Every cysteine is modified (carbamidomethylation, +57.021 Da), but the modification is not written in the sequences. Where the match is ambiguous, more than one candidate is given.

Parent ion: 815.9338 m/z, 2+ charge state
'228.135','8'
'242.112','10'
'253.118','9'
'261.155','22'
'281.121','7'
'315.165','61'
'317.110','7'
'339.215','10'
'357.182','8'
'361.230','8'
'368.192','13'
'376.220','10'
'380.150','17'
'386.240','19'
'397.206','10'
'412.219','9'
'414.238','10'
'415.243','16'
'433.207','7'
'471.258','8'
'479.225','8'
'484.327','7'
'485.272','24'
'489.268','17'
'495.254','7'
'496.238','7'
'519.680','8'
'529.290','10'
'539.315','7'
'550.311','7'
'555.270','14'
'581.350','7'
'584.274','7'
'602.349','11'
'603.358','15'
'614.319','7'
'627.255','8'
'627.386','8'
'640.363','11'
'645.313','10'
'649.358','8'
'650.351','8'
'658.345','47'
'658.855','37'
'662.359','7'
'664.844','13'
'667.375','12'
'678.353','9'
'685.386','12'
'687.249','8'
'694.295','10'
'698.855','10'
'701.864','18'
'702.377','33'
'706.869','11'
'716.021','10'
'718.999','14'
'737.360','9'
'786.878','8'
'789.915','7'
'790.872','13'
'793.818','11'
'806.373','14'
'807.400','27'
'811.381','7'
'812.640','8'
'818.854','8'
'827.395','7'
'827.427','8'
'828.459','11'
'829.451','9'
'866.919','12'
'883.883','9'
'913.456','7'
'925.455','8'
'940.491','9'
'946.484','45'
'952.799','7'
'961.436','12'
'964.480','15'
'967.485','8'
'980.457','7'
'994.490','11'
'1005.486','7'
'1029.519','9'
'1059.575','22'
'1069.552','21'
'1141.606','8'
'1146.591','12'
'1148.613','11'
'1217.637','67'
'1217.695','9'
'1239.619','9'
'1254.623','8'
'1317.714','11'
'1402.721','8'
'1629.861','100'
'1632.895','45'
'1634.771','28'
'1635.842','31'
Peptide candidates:
- TVNVASLNETLEVNK (0.99)
Elemental formula: C69H119N19O26; Precursor error: -2.6 ppm; Explained intensity: 30%; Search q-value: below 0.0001; Protein: Uncharacterized protein (SAMN05444388_11653, A0A1M5V920); Position in protein: 84-98; Taxon: Flavobacterium johnsoniae; Measured neutral mass: 1629.853 Da
Ion assignments:
m/z 1217.637: y(11)
m/z 315.165: b(3)
m/z 946.484: y(8)
m/z 658.855: y(12)++
m/z 485.272: b(5)
m/z 261.155: y(2)
m/z 1059.575: y(9)
m/z 386.240: a(4)
m/z 489.268: y(4)
m/z 555.270: b(6)-NH3
m/z 1146.591: y(10)
m/z 667.375: b(7)-H2O
m/z 685.386: b(7)
m/z 706.869: y(13)-H2O++
m/z 602.349: y(5)
m/z 414.238: b(4)
m/z 397.206: b(4)-NH3
m/z 1029.519: b(10)
m/z 471.258: y(4)-H2O
m/z 1254.623: b(12)-NH3

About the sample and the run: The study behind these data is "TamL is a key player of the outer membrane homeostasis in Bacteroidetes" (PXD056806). The sample was prepared from Flavobacterium johnsoniae. Conditions of this sample: medium: CYE medium. The proteins underwent trypsin digestion. Source instrument: timsTOF Pro.